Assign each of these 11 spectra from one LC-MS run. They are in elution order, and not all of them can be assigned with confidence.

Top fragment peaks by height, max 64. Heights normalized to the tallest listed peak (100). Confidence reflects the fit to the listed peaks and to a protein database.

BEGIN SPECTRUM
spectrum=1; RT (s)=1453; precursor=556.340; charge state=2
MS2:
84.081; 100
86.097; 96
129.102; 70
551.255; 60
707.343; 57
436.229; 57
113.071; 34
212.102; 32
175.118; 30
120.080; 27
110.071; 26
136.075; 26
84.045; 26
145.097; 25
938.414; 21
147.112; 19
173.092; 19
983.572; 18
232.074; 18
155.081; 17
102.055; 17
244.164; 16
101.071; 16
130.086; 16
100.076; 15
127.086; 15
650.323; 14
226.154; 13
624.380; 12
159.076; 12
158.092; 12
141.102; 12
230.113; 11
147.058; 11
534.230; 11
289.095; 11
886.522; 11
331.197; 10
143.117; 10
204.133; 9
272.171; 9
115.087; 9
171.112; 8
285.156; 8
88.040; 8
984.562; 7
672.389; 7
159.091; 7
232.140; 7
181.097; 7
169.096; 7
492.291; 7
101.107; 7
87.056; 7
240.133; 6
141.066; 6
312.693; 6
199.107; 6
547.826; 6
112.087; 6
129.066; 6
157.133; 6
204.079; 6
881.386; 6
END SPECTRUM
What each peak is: 84.081 [imm(K-NH3)] | 86.097 [imm(L/I)] | 129.102 [y1-H2O] | 147.112 [y1] | 983.572 [y9] | 244.164 [y2] | 130.086 [y1-NH3] | 226.154 [b2] | 886.522 [y8] | 331.197 [y3] | 88.040 [imm(D)] | 672.389 [y6] | 492.291 [y9++] | 101.107 [a1] | 547.826 [prec-NH3++]
Sequence: KPTILIDSPK
Confidence: medium

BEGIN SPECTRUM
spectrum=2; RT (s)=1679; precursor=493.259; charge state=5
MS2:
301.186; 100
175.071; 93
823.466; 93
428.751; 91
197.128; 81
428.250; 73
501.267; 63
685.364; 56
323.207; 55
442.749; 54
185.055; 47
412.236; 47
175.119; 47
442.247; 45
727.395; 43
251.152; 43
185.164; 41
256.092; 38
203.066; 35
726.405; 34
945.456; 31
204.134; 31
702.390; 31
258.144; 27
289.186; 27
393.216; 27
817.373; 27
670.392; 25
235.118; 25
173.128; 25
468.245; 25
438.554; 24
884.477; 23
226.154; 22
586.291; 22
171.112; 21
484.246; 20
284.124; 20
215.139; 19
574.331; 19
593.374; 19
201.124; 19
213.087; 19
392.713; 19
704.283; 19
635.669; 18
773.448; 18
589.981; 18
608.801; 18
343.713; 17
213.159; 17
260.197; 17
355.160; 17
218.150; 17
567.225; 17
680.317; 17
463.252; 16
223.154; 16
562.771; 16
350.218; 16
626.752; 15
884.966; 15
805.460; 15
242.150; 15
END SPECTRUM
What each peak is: 175.071 [a2] | 823.466 [y8] | 501.267 [y5] | 323.207 [int(KPP)] | 185.055 [b2-H2O] | 412.236 [y8++] | 256.092 [b3-H2O] | 203.066 [b2] | 289.186 [y3] | 884.477 [y16++] | 484.246 [y5-NH3] | 284.124 [int(PDA)] | 201.124 [y2-NH3] | 635.669 [y17+++] | 589.981 [y16+++] | 355.160 [int(PDAA)] | 218.150 [y2] | 350.218 [int(VLH)] | 805.460 [y8-H2O] | 242.150 [int(AAV)]
Sequence: DSAAVLHHAGWDHLKPPKPDAAK picked at isotope +1
Confidence: fairly high

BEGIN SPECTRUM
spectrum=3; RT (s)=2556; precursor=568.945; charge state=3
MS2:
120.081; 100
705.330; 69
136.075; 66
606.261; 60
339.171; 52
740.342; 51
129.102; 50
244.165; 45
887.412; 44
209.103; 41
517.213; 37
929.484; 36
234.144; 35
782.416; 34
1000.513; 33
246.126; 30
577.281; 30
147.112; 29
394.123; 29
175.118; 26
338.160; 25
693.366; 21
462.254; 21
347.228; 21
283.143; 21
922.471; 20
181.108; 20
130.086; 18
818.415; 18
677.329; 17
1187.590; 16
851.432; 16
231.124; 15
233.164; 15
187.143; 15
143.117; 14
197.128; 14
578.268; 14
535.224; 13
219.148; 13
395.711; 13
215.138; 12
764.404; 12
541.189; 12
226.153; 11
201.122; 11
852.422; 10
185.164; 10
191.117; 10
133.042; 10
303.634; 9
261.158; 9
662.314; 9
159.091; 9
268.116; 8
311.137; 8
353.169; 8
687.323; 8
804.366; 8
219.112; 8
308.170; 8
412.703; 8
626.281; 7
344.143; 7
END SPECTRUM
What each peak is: 120.081 [imm(F)] | 705.330 [b7] | 136.075 [imm(Y)] | 606.261 [b6] | 740.342 [y6] | 129.102 [y1-H2O] | 887.412 [y7] | 209.103 [int(HA)] | 517.213 [b5-H2O] | 234.144 [y2] | 577.281 [y5] | 147.112 [y1] | 394.123 [int(YDD)] | 462.254 [y4] | 347.228 [y3] | 283.143 [int(FY-CO)] | 181.108 [int(HA-CO)] | 130.086 [y1-NH3] | 818.415 [b8] | 233.164 [int(IF-CO)] | 578.268 [a6] | 535.224 [b5] | 541.189 [int(FYDD)] | 201.122 [int(LS)] | 303.634 [b6++] | 261.158 [int(IF)] | 268.116 [b5++] | 311.137 [int(FY)] | 353.169 [b7++] | 687.323 [b7-H2O] | 308.170 [int(HAV)] | 344.143 [int(DDL)]
Sequence: DN(-nh3)GKHAVIFYDDLSK
Confidence: medium

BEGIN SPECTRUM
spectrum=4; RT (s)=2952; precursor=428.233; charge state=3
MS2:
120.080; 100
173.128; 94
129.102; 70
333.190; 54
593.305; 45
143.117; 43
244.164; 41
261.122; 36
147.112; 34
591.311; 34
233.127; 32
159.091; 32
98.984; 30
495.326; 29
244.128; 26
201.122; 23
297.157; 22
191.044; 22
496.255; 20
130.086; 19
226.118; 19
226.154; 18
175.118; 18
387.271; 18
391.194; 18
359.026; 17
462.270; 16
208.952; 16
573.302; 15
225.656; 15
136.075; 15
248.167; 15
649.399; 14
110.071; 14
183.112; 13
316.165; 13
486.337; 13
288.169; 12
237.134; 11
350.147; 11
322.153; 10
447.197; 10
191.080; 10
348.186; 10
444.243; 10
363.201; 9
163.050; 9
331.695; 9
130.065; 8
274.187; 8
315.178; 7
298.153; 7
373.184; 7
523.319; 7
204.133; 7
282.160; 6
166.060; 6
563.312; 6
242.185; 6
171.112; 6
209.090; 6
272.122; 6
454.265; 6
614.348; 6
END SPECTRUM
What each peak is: 129.102 [y1-H2O] | 143.117 [a2] | 147.112 [y1] | 159.091 [imm(W)] | 130.086 [y1-NH3] | 110.071 [imm(H)] | 348.186 [y4] | 444.243 [y5-NH3] | 373.184 [y7-NH3++] | 204.133 [y2] | 242.185 [a3] | 171.112 [b2]
Sequence: GIVHLWDLGSGK picked at isotope +1
Confidence: very low

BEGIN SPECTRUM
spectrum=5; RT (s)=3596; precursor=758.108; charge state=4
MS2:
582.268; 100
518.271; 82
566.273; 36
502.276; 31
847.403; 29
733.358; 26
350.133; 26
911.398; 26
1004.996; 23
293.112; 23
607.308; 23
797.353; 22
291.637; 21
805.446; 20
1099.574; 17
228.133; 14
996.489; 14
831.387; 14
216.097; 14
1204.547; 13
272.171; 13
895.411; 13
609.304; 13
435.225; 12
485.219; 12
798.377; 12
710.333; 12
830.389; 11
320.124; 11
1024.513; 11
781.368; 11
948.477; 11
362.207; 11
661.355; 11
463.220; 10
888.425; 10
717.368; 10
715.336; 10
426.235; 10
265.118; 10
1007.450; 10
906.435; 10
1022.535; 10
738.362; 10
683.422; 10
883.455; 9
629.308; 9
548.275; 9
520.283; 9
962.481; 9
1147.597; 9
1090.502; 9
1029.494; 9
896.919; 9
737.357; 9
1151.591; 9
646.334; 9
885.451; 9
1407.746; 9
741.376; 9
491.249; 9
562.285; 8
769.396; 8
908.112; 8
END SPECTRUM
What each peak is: 609.304 [y5] | 710.333 [b6] | 1022.535 [y9] | 1090.502 [b20++] | 737.357 [y6]
Sequence: (cam)-GFGFIMPDDGSTDVFVHQTAIQTEGFR
Confidence: very low
Other candidates: GFGFIM(cam)PDDGSTDVFVHQTAIQTEGFR (very low); GFGFIMPDDGSTDVFVH(cam)QTAIQTEGFR (very low)
These differ only in where the modification sits.

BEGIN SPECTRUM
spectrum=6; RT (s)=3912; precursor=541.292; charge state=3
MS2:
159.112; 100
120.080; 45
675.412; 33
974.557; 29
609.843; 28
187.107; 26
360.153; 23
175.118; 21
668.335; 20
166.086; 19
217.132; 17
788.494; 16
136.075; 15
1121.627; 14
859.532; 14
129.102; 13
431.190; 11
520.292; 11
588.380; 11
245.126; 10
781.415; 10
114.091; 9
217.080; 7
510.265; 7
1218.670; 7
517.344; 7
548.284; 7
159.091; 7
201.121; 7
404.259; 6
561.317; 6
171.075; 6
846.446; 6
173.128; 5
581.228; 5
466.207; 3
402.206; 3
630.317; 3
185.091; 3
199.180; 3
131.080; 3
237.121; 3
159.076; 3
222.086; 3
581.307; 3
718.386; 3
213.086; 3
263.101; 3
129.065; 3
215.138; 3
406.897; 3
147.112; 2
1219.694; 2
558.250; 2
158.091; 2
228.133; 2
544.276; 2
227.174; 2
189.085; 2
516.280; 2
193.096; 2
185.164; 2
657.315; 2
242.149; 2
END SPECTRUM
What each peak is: 159.112 [a2] | 120.080 [imm(F)] | 675.412 [y6] | 974.557 [y9] | 609.843 [y11++] | 187.107 [b2] | 360.153 [int(DPF)] | 175.118 [y1] | 217.132 [int(PF-CO)] | 788.494 [y7] | 1121.627 [y10] | 859.532 [y8] | 431.190 [int(PFDA)] | 588.380 [y5] | 245.126 [int(PF)] | 217.080 [int(TD)] | 1218.670 [y11] | 517.344 [y4] | 201.121 [int(VT)] | 404.259 [y3] | 561.317 [y10++] | 173.128 [int(VT-CO)] | 185.091 [int(DP-CO)] | 131.080 [int(SA-CO)] | 159.076 [int(SA)] | 213.086 [int(DP)] | 263.101 [int(FD)] | 215.138 [int(LT)] | 158.091 [y1-NH3] | 544.276 [int(PFDAL)] | 189.085 [int(TD-CO)]
Sequence: SVTDPFDALSALTKR picked at isotope +1
Confidence: high

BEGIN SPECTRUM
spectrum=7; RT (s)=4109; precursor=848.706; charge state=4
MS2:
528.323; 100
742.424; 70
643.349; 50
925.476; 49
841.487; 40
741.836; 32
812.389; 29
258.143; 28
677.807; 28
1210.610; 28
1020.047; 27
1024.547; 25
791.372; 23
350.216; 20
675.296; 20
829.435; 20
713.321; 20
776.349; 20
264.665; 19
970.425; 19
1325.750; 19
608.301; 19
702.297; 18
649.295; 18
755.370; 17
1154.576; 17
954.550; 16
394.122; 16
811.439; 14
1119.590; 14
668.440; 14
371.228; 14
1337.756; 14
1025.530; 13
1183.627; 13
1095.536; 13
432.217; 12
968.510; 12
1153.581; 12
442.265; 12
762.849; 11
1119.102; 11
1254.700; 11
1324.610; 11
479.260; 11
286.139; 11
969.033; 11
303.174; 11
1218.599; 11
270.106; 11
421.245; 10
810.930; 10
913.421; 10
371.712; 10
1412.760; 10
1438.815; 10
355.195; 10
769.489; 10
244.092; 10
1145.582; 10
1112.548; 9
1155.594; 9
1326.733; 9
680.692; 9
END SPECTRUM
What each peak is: 528.323 [y5] | 742.424 [y7] | 643.349 [y6] | 925.476 [b8] | 841.487 [y8] | 812.389 [b7] | 1210.610 [b11] | 1024.547 [b9] | 350.216 [b3] | 264.665 [y5++] | 608.301 [b5] | 755.370 [b6] | 1154.576 [b22++] | 811.439 [y16++ isotope] | 1337.756 [y13-H2O] | 1025.530 [y20-NH3++] | 1183.627 [y23++] | 1153.581 [b10] | 442.265 [int(TQLV)] | 1119.102 [y22++] | 1254.700 [y12] | 479.260 [b4] | 286.139 [int(VEG)] | 1218.599 [b23++] | 270.106 [int(DGP)] | 421.245 [y8++] | 810.930 [y16++] | 371.712 [y7++] | 1412.760 [y14] | 1145.582 [b22-H2O++]
Sequence: VLHEEFGIVEGLMTTIHAGTATQLVVDGPAKR picked at isotope +2
Confidence: high

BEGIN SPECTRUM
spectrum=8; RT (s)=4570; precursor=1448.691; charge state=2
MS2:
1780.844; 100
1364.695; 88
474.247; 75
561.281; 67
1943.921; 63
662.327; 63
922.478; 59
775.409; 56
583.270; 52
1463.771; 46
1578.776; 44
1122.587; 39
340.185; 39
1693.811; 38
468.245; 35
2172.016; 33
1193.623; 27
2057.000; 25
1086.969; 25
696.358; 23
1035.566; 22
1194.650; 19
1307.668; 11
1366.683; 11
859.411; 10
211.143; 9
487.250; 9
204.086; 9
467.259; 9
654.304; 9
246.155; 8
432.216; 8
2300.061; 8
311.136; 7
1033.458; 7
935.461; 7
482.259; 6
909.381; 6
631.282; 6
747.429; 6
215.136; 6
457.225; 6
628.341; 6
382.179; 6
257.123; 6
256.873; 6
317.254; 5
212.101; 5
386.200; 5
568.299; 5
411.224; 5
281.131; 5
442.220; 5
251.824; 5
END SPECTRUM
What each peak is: 1780.844 [y17] | 1364.695 [y13] | 474.247 [y4] | 561.281 [y5] | 1943.921 [y18] | 662.327 [y6] | 922.478 [y8] | 775.409 [y7] | 583.270 [int(PLEQD)] | 1463.771 [y14] | 1578.776 [y15] | 1122.587 [y10] | 340.185 [int(PLE)] | 1693.811 [y16] | 468.245 [b5] | 2172.016 [y20] | 1193.623 [y11] | 2057.000 [y19] | 696.358 [int(PLEQDL)] | 1035.566 [y9] | 1307.668 [y12] | 211.143 [int(PL)] | 246.155 [y2] | 2300.061 [y21] | 935.461 [b9-H2O] | 215.136 [int(LT)] | 457.225 [y4-NH3] | 386.200 [int(NASL)] | 411.224 [int(APLE)]
Sequence: AN(deam)APLEQDLYSDDVGNASLFLTSPMAR
Confidence: low
Other candidates: ANAPLEQDLYSDDVGNASLFLTSPMAR picked at isotope +1 (very low); ANAPLEQ(deam)DLYSDDVGNASLFLTSPMAR (very low)
A deamidated peptide is hard to tell from a heavier isotope of the unmodified one.

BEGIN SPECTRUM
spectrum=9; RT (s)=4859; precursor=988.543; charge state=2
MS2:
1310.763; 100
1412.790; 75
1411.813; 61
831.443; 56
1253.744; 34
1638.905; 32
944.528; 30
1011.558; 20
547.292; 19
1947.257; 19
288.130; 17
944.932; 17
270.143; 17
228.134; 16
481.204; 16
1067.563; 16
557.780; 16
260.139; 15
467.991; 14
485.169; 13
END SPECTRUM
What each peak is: 1310.763 [y12] | 1411.813 [y13] | 831.443 [y7] | 1253.744 [y11] | 944.528 [y8] | 547.292 [y4]
Sequence: IYTWTGPVLIAVNPFQR picked at isotope +1
Confidence: fairly high

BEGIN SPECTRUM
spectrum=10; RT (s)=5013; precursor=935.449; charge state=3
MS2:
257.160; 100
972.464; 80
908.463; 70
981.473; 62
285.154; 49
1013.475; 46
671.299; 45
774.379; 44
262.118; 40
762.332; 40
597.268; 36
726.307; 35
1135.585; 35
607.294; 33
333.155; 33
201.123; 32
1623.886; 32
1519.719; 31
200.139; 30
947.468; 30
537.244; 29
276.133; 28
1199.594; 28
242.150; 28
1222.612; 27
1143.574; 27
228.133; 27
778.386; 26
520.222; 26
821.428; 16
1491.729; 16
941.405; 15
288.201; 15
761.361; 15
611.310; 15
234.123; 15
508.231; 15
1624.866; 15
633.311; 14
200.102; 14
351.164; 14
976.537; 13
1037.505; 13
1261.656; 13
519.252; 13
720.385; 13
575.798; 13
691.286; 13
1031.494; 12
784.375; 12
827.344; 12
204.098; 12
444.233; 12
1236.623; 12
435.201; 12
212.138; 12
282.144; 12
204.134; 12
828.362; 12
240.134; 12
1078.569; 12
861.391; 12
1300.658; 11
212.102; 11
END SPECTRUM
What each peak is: 972.464 [y7] | 908.463 [y7-CH4SO] | 981.473 [y17-CH4SO++] | 1013.475 [y17++] | 671.299 [y4] | 262.118 [b2] | 597.268 [int(PPSWE)] | 726.307 [int(PPSWEE)] | 1135.585 [y10-CH4SO] | 607.294 [y4-CH4SO] | 333.155 [b3] | 537.244 [b5] | 276.133 [int(FAG)] | 1199.594 [y10] | 228.133 [int(GGI)] | 778.386 [b7] | 520.222 [b5-NH3] | 821.428 [y6-CH4SO] | 761.361 [b7-NH3] | 234.123 [a2] | 508.231 [y3] | 633.311 [b6-NH3] | 720.385 [y5-CH4SO] | 784.375 [y5] | 444.233 [y3-CH4SO] | 282.144 [int(PPS)] | 1078.569 [y9-CH4SO] | 1300.658 [y11]
Sequence: NFAGFLQPPSWEETGGISTLYWM(ox)R picked at isotope +1
Confidence: medium
Other candidates: NFAGFLQPPSWEETGGISTLYW(ox)MR picked at isotope +1 (very low)
These differ only in where the modification sits.

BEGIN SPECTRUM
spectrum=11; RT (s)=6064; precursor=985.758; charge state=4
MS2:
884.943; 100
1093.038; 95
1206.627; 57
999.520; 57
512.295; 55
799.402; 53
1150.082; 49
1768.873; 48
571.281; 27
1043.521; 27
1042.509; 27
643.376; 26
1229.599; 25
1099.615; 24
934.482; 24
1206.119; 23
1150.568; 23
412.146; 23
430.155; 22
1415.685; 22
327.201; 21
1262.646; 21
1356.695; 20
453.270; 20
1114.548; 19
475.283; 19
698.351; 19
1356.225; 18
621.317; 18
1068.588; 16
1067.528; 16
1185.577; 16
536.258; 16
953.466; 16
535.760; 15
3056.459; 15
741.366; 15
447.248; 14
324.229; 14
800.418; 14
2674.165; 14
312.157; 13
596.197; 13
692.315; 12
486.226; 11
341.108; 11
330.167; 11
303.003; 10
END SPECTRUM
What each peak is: 884.943 [y16++] | 1093.038 [y20++] | 1206.627 [y22++ isotope] | 999.520 [y9] | 512.295 [y4] | 799.402 [y7] | 1768.873 [y16] | 1042.509 [y19++] | 1229.599 [b12] | 934.482 [y17++] | 1206.119 [y22++] | 412.146 [b5-H2O] | 430.155 [b5] | 1415.685 [b13] | 327.201 [int(PTK)] | 1262.646 [y23++] | 453.270 [int(EPLL)] | 1114.548 [y10] | 698.351 [y6] | 1185.577 [y11] | 324.229 [int(PLL)] | 312.157 [int(LES-H2O)] | 330.167 [int(LES)]
Sequence: AGDGEPLLESLFWLLLTSEVPTKEQADSLTADLHSR picked at isotope +1
Confidence: fairly high

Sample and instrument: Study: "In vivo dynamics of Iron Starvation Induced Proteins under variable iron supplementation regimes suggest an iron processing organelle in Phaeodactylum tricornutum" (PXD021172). Species: Phaeodactylum tricornutum. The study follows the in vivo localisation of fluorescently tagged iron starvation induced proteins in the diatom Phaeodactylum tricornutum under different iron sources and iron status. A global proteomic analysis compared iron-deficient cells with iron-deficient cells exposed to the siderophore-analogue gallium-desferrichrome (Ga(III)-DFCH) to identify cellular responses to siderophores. For digestion, trypsin was used. The instrument in this experiment was Q Exactive Plus.